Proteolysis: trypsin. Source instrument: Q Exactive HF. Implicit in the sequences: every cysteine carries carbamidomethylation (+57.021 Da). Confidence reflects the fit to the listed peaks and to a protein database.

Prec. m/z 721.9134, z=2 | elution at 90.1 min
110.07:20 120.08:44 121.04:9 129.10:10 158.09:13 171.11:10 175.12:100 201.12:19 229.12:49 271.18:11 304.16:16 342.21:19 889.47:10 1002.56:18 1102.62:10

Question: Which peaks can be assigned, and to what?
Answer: 175.12 y1 +R, 304.16 y2 +E, 889.47 y8, 1002.56 y9 +I, 229.12 b2 +DL, 342.21 b3 +I, 158.09 y1-NH3, 201.12 a2, 171.11 GL internal

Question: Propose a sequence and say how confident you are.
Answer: DLIVITNTVGLER
How sure: 0.99